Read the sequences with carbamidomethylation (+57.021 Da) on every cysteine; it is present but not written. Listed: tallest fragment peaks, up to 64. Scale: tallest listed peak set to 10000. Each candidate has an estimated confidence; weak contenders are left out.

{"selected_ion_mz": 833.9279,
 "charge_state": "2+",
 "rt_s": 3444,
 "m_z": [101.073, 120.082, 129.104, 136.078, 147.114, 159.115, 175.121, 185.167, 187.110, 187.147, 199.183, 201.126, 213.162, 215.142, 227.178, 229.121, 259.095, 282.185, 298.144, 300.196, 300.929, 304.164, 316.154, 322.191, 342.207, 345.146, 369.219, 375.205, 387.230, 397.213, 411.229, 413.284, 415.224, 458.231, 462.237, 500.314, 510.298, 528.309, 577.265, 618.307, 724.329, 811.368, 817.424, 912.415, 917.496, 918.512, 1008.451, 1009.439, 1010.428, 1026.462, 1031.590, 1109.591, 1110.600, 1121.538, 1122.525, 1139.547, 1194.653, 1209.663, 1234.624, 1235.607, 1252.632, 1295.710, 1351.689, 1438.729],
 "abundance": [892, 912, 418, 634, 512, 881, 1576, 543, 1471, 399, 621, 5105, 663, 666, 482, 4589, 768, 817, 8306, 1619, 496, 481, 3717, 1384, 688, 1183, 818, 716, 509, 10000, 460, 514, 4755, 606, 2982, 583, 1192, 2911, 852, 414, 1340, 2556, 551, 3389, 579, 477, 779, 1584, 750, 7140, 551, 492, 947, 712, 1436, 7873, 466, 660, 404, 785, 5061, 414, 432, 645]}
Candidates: {"DISVILNTSFDSAER": "99%"}
Modified residues: none
Theoretical neutral mass: 1665.8210 Da
Precursor mass error: +12.2 ppm
Bonds covered: 13 of 14
From protein: Cell division protein FtsA (ftsA, A0AAW9K7F0)
Location: 240-254
Ion assignments:
  120.082 immonium F
  159.115 int SV-CO
  175.121 y1+
  185.167 int VI-CO
  187.110 int SV
  199.183 int IL-CO
  201.126 a2+
  213.162 int VI
  227.178 int IL
  229.121 b2+
  282.185 int ISV-H2O
  298.144 b3-H2O+
  300.196 int ISV
  304.164 y2+
  316.154 b3+
  375.205 y3+
  387.230 a4+
  397.213 b4-H2O+
  413.284 int ISVI
  415.224 b4+
  462.237 y4+
  500.314 a5+
  510.298 b5-H2O+
  528.309 b5+
  577.265 y5+
  618.307 y11-NH3++
  724.329 y6+
  811.368 y7+
  912.415 y8+
  1008.451 y9-H2O+
  1009.439 y9-NH3+
  1026.462 y9+
  1121.538 y10-H2O+
  1122.525 y10-NH3+
  1139.547 y10+
  1234.624 y11-H2O+
  1235.607 y11-NH3+
  1252.632 y11+
  1438.729 y13+

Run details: Protease for the digest: trypsin. Spectra were recorded on Q Exactive HF-X using HCD fragmentation.